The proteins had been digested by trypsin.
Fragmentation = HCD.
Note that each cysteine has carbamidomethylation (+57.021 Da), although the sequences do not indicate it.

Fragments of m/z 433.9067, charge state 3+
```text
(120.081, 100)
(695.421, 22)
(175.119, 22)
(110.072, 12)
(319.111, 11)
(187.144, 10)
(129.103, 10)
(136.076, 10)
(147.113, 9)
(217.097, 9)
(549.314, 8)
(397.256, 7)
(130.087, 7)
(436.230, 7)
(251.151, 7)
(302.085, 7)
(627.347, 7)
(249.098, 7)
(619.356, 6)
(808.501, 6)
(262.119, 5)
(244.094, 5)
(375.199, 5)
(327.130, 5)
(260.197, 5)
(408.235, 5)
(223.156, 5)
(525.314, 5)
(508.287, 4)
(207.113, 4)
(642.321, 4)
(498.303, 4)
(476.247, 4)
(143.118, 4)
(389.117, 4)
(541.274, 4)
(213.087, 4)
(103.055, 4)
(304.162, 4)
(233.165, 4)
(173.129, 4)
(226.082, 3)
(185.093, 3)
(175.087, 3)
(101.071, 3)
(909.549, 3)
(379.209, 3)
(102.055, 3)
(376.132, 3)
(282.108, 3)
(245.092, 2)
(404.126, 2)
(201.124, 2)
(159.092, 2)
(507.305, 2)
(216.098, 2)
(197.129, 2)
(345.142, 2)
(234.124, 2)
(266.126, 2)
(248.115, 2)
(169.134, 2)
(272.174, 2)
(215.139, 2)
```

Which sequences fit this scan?
- FNETIGLQHIK (99%)

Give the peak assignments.
immonium Q: 101.071
immonium E: 102.055
immonium H: 110.072
immonium F: 120.081
y1-H2O: 129.103
y1-NH3: 130.087
y1: 147.113
internal TI-CO: 187.144
internal TI-H2O: 197.129
internal TI: 215.139
internal NE-CO: 216.098
internal HI-CO: 223.156
internal NE-H2O: 226.082
a2: 234.124
internal NE: 244.094
b2-NH3: 245.092
internal HI: 251.151
y2: 260.197
b2: 262.119
internal QH: 266.126
internal NET-H2O: 327.130
internal NET: 345.142
internal LQH: 379.209
y3: 397.256
internal GLQH: 436.230
y4-H2O: 507.305
y4-NH3: 508.287
y4: 525.314
y6: 695.421
y7: 808.501
y8: 909.549